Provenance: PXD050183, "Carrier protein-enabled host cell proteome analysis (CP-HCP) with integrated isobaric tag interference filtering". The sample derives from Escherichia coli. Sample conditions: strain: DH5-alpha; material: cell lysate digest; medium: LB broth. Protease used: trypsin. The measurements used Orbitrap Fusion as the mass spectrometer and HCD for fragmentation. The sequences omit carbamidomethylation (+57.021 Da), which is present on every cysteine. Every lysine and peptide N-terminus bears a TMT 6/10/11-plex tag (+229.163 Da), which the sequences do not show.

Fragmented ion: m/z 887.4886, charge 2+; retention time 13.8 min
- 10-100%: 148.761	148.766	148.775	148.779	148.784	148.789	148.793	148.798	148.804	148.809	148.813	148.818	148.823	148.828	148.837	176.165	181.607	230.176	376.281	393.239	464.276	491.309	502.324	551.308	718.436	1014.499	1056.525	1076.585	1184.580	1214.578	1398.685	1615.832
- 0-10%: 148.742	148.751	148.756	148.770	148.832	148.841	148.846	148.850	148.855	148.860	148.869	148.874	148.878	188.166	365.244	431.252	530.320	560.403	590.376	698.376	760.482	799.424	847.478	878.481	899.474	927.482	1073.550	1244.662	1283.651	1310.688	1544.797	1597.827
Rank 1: YASFTQEQVDK (highly likely, 90%)
Modified residues: only the fixed ones | Elemental formula: C74[13C]8H126N16[15N]2O25 | Monoisotopic mass: 1772.9351 Da | Intensity explained: 22% | Bond coverage: 10 of 10 | Species: Escherichia coli | Residues whose order the peaks leave open: none
Ion assignments: y1 (376.281), y2 (491.309), y3 (590.376), y4 (718.436), y5 (847.478), y7 (1076.585), y9 (1310.688), b1 (393.239), b2 (464.276), b3 (551.308), b4 (698.376), b5 (799.424), b6 (927.482), b7 (1056.525), b8 (1184.580), b9 (1283.651), b10 (1398.685), a1 (365.244), prec-H2O(2+) (878.481)